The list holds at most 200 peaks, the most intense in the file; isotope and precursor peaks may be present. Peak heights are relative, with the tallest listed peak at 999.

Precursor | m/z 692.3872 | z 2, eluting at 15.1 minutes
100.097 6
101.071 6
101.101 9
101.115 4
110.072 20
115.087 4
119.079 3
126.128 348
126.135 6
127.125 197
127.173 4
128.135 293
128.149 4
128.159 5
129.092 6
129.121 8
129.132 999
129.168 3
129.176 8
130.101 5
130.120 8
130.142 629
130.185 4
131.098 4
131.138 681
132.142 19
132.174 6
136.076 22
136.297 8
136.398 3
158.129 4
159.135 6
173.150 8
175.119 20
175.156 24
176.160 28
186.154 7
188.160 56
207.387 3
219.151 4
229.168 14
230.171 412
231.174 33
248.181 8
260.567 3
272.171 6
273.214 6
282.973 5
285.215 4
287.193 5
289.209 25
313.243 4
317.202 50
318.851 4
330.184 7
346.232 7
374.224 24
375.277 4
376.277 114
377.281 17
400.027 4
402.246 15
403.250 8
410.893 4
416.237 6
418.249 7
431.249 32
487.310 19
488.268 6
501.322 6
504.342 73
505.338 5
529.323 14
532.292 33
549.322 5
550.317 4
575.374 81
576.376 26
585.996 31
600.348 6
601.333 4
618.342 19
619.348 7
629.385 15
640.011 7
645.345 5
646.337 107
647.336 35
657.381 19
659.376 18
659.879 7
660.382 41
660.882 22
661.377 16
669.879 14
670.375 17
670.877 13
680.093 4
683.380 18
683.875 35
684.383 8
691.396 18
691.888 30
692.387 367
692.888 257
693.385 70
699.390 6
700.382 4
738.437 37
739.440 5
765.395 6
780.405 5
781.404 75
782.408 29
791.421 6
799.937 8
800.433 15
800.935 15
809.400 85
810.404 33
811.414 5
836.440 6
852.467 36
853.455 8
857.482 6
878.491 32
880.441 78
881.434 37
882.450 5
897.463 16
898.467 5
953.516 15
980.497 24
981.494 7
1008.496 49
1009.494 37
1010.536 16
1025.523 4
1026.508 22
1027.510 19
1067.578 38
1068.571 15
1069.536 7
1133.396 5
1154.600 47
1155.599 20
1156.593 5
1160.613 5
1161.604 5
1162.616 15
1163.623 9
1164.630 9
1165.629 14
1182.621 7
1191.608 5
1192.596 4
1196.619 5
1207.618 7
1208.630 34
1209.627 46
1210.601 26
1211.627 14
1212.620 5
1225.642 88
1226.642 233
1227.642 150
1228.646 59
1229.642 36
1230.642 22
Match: (+229.16)-SGGTNYAQK(+229.16)
Estimated confidence: near certain, 99%
Calculated monoisotopic mass: 1382.7560 Da
Intensity explained: 75%
Cleavages seen: 8 of 8
Source protein: Immunoglobulin heavy variable 1-2 (IGHV1-2, P23083)
Location: 74-82
Protein's organism: Homo sapiens
Measured neutral mass: 1382.760 Da
Peptide ends: one end was not made by the enzyme
Fragment assignments: imm. Q = 101.071, reporter ion = 126.128, reporter ion = 126.135, reporter ion = 127.125, reporter ion = 128.135, reporter ion = 129.132, reporter ion = 130.142, reporter ion = 131.138, reporter ion isotope = 132.142, imm. Y = 136.076, tag ion = 230.171, tag ion isotope = 231.174, a1 = 289.209, b1 = 317.202, a2 = 346.232, b2 = 374.224, y1 = 376.277, y1 isotope = 377.281, b3 = 431.249, y2-17 = 487.310, y2 = 504.342, b4 = 532.292, y3 = 575.374, y3 isotope = 576.376, a5 = 618.342, a5 isotope = 619.348, b5 = 646.337, b5 isotope = 647.336, precursor-18(2+) = 683.380, precursor-17(2+) = 683.875, precursor(2+) = 692.387, precursor(2+) isotope = 692.888, precursor(2+) 2nd isotope = 693.385, y4 = 738.437, y4 isotope = 739.440, a6 = 781.404, a6 isotope = 782.408, b6 = 809.400, b6 isotope = 810.404, b6 2nd isotope = 811.414, y5 = 852.467, b7 = 880.441, y6 = 953.516, a8 = 980.497, a8 isotope = 981.494, b8 = 1008.496, b8 isotope = 1009.494, y7 = 1010.536, y8 = 1067.578

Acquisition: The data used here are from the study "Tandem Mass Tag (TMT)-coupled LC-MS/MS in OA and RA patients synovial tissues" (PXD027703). The sample was prepared from Homo sapiens. Recorded for this sample: run type: fraction series; material: synovial tissue; mixed groups: rheumatoid arthritis pools and osteoarthritis pools; extract: high pH reversed-phase peptide fraction. The protease used was trypsin. Note that the data were acquired on Q Exactive with HCD fragmentation.